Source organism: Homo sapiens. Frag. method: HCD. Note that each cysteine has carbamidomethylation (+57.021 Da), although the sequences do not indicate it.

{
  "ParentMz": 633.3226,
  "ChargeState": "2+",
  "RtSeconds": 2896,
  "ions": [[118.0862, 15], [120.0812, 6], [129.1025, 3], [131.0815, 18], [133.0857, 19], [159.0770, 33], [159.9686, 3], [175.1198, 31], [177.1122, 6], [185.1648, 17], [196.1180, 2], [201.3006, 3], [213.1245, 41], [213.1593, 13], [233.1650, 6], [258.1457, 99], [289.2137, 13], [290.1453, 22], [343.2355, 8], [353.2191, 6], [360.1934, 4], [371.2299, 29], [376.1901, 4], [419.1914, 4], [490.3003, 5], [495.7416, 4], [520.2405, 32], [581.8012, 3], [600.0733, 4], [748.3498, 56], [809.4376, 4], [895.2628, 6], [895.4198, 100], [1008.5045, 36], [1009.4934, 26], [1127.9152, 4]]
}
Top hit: SAVLFDITEDR
Posterior probability: 0.99
Next best: -
Formula: C55H88N14O20; Monoisotopic mass: 1264.6299 Da; Error: +0.6 ppm; Protein: E3 ubiquitin-protein ligase RNF43 (RNF43, Q68DV7); Location: 135-145; Protein's organism: Homo sapiens; Residues whose order the peaks leave open: S1-A2, D6-I7
Ion assignments: 120.08: immonium F; 131.08: a2; 159.08: b2; 175.12: y1; 185.16: int. VL-28; 213.16: int. VL; 258.15: b3; 290.15: y2; 343.24: a4; 353.22: b4-18; 371.23: b4; 376.19: int. LFD; 419.19: y3; 520.24: y4; 748.35: y6; 895.42: y7; 1008.50: y8